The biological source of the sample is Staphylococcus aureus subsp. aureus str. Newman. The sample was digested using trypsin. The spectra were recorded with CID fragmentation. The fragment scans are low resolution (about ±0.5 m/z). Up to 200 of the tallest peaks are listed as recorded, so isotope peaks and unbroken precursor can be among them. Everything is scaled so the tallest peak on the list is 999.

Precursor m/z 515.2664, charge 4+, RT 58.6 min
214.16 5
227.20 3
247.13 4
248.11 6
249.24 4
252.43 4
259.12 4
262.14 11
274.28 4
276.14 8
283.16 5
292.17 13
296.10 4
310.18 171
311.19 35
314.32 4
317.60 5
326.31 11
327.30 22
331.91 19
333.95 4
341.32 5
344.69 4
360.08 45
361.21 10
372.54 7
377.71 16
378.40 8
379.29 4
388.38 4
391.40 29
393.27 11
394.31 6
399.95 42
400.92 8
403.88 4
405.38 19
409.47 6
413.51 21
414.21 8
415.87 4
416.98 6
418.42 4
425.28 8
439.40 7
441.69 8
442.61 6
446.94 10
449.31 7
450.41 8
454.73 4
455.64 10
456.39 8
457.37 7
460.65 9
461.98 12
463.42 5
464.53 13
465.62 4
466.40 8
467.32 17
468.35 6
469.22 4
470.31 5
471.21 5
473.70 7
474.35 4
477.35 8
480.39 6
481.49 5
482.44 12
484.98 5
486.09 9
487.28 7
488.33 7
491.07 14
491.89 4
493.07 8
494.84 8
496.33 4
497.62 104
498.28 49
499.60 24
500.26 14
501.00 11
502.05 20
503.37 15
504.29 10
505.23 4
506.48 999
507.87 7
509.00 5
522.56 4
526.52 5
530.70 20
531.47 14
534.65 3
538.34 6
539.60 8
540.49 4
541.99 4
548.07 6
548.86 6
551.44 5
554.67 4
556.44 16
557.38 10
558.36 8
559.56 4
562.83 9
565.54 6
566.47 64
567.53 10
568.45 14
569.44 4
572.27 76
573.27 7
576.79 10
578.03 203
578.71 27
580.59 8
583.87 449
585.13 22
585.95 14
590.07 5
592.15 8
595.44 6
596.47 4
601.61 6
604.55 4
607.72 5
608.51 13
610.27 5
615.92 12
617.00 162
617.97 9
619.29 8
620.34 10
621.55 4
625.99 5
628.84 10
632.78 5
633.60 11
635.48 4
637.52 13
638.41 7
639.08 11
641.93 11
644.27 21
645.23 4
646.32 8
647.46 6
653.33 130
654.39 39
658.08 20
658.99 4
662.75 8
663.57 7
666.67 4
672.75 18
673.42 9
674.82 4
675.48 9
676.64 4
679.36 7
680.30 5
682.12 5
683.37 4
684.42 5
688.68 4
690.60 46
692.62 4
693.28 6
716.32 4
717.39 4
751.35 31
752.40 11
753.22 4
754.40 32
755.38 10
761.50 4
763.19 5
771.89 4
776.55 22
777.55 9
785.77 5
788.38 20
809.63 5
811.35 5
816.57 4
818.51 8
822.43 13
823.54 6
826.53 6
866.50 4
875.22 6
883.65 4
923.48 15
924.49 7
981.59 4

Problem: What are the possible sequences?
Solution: KKVC[+57.0215]YFTANGITHIDYK
Confidence in the match: high, 99%
Not ruled out: none in contention

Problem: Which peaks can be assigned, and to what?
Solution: 310.18 y2; 776.55 y6; 566.47 y10^2; 617.00 y11^2; 690.60 y12^2; 644.27 y16^3; 583.87 b15^3; 498.28 b4-H2O; 578.03 b15-H2O^3 or b15-NH3^3; 777.55 y6+i

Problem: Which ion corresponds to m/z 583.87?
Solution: What appears at m/z 583.87 is b15^3, namely the first 15 residues (KKVCYFTANGITHID), charge 3+.

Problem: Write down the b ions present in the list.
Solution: b15.

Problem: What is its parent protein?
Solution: Small ribosomal subunit protein bS18 (rpsR, A6QE49), residues 13 to 29.